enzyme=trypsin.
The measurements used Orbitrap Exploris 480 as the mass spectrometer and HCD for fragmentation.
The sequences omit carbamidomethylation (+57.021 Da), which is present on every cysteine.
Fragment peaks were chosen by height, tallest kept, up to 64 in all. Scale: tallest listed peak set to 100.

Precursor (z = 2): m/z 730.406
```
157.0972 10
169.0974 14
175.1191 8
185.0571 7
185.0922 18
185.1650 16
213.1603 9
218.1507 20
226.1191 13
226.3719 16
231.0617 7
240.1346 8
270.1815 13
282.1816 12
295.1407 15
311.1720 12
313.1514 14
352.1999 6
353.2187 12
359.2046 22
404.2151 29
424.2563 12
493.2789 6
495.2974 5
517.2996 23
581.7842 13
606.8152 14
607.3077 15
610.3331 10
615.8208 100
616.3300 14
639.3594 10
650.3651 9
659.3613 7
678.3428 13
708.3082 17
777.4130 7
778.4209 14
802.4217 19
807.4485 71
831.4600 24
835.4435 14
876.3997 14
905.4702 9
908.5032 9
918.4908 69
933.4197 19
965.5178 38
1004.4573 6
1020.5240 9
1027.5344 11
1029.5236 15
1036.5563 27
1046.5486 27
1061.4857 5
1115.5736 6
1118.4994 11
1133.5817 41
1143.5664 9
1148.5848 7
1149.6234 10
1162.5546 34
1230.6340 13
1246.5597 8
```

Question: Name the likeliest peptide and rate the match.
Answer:
  AAPALAGTPAPPAGAAR | 99%

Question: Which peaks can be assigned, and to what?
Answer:
y1	175.1191
PAG internal	226.1191
b3	240.1346
PAL internal	282.1816
b4	311.1720
APAL internal	353.2187
b5	424.2563
b6	495.2974
y7	639.3594
y15-H2O++	650.3651
y9	807.4485
y10	908.5032
y11	965.5178
y12	1036.5563

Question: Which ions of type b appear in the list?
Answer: b3, b4, b5 and b6.